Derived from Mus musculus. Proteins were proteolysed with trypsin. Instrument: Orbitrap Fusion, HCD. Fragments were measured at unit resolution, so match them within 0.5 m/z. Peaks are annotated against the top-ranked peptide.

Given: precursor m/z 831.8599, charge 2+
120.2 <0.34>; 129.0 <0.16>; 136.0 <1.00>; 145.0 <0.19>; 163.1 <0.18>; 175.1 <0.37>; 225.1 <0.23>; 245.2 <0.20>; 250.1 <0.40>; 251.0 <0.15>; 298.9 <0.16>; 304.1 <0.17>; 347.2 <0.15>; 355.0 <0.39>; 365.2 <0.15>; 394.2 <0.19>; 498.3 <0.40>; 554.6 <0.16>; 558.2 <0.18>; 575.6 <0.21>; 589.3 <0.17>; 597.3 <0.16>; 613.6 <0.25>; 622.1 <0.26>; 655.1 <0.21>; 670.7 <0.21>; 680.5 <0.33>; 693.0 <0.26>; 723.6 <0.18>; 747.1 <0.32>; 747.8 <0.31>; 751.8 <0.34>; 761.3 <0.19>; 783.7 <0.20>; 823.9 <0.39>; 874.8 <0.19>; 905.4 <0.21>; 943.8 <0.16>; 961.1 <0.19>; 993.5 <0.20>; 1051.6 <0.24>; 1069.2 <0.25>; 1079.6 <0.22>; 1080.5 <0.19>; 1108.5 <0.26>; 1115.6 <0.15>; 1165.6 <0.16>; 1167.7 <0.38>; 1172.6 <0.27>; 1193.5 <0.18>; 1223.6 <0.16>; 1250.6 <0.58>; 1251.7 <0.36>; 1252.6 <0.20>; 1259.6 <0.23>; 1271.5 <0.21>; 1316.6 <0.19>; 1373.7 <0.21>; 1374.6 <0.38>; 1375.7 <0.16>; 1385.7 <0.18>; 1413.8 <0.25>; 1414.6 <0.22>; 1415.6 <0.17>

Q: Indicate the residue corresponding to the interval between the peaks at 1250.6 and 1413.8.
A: A difference of 163.2 is observed; it matches tyrosine (Y), residue mass 163.1.

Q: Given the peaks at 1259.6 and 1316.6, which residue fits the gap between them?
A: The gap comes to 57.0. The residue that fits is glycine (G), residue mass 57.0.

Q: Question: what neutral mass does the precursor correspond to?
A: 1661.705 Da, the result of (m/z minus 1.00728) times 2.

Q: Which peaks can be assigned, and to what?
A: 163.1 = y2 | 250.1 = y3 | 1115.6 = y13 | 558.2 = y13 2+ | 1172.6 = y14 | 1259.6 = y15 | 1316.6 = y16 | 1373.7 = y17 | 347.2 = b4 | 761.3 = b9 | 905.4 = b11 | 1079.6 = b13 | 1193.5 = b15 | 1250.6 = b16 | 1413.8 = b17 | 120.2 = imm F | 136.0 = imm Y | 1251.7 = b16 13C | 1414.6 = b17 13C

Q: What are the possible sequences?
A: AAFGGSGGRGSSSGGGYSSG (confident, 99%)

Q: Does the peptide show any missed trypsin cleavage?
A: Missed cleavages: 1; C-terminal to R9.

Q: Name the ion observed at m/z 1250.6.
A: The peak at m/z 1250.6 is b16: the first 16 residues (AAFGGSGGRGSSSGGG), charge 1+.

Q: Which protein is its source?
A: Keratin, type II cytoskeletal 2 epidermal (KRT2, P35908, Homo sapiens), residues 516 to 535.

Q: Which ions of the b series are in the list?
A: b4, b9, b11, b13, b15, b16 and b17.